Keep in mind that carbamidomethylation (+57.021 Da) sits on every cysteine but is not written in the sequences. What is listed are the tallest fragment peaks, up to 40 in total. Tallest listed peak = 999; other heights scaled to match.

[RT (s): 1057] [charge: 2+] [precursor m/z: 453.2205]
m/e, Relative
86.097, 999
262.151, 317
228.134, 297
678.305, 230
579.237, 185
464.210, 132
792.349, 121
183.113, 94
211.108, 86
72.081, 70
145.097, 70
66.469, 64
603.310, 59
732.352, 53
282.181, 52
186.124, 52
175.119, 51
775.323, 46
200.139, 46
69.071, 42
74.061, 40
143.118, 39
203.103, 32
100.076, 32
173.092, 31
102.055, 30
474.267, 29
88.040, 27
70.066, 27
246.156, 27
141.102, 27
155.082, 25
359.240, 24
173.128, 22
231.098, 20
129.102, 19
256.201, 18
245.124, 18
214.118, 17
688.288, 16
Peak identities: immonium L/I 86.097, y2 262.151, b2 228.134, y6 678.305, y5 579.237, y4 464.210, y7 792.349, b2-NH3 211.108, immonium V 72.081, int NV-CO 186.124, y1 175.119, y7-NH3 775.323, a2 200.139, immonium D 88.040, y2-NH3 245.124, int NV 214.118
ID: INVDSDSR
Estimated confidence: very high, 99%
Mods: none | Calculated monoisotopic mass: 904.4250 Da | Precursor error: +1.6 ppm | Explained intensity: 75% | Source protein: Fructose-bisphosphate aldolase (fba, A8B2U2) | Position in protein: 252-259 | Measured neutral mass: 904.426 Da | Stretches of unproven order: S5-D6

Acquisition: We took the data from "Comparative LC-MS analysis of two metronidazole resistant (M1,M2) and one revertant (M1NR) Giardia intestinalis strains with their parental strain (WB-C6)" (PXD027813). The origin of the sample is Giardia lamblia ATCC 50803. Trophozoites grown to 80% confluence in TYI-S-33, PBS-washed pellets lysed in octyl glucopyranoside/6 M urea, reduced, alkylated, on-filter trypsin digest; label-free 150 min C18 reversed-phase gradient on Q Exactive Plus Orbitrap. Sample details: material: trophozoite cells; medium: TYI-S-33; strain: WB-C6; genotype: parental, metronidazole sensitive. enzyme=trypsin. Note that the data were acquired on Q Exactive Plus with HCD fragmentation.